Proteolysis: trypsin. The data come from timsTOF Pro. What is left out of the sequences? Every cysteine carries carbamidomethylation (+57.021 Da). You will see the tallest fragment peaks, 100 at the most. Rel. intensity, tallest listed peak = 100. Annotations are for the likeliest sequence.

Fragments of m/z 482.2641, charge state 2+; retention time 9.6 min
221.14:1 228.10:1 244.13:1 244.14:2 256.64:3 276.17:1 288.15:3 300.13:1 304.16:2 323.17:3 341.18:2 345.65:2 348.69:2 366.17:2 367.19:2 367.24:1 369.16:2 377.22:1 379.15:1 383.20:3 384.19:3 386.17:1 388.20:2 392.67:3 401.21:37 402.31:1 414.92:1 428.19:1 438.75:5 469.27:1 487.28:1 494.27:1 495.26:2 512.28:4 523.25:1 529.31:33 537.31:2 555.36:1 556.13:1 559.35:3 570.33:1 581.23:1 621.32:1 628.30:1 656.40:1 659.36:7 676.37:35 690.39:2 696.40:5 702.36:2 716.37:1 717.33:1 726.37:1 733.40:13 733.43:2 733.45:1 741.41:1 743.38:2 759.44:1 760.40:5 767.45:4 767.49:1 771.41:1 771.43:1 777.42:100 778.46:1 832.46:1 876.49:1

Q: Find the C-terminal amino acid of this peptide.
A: Arginine, written R.

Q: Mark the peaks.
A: 304.16 -> y2 +ER; 401.21 -> y3 +P; 529.31 -> y4 +K; 676.37 -> y5 +F; 777.42 -> y6 +T; 876.49 -> y7 +V; 438.75 -> y7++; 288.15 -> b3 +SVT; 383.20 -> y3-H2O; 384.19 -> y3-NH3; 512.28 -> y4-NH3; 256.64 -> y4-NH3++; 659.36 -> y5-NH3; 760.40 -> y6-NH3; 276.17 -> int(FK); 377.22 -> int(TFK)

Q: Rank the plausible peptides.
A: SVTFKPER, probability 0.99

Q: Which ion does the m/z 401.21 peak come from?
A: m/z 401.21 is labelled y3, which refers to the last 3 residues (PER), charge 1+.

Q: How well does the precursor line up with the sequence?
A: Taking 482.2665 as the calculated m/z, the error equals -5.1 ppm.